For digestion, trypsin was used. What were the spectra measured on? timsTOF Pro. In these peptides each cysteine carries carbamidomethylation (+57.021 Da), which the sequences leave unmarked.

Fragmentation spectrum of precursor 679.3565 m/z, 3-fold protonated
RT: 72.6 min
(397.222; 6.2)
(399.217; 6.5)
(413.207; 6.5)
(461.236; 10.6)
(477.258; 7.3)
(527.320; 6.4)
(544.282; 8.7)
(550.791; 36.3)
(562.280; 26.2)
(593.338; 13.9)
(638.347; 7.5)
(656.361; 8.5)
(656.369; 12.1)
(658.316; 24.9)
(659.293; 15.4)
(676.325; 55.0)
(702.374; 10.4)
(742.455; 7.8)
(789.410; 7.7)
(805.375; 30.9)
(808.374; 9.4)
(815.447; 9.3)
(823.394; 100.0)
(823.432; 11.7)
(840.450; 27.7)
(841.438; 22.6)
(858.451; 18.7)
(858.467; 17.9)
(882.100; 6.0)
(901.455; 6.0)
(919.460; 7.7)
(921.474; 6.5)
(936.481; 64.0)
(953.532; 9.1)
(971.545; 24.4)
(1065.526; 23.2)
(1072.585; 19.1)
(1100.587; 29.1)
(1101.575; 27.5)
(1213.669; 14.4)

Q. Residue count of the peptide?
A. A total of 18 residues.

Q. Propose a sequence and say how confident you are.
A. GDIIKETTLEIFNTQDAK (confidence 99%)

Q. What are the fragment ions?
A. 823.394 is y7, 936.481 is y8, 676.325 is y6, 550.791 is b10(2+), 805.375 is y7-18, 1100.587 is b10, 840.450 is b8-18, 562.280 is y5, 658.316 is y6-18, 971.545 is b9, 1065.526 is y9, 841.438 is b8-17, 1072.585 is a10, 858.451 is b8, 659.293 is y6-17, 1213.669 is b11, 461.236 is y4, 953.532 is b9-18, 544.282 is y5-18, 656.361 is b6, 919.460 is y8-17, 638.347 is b6-18, 399.217 is b4, 527.320 is b5, 901.455 is b16-17(2+)

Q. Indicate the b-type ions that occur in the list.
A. b4, b5, b6, b8, b9, b10 and b11.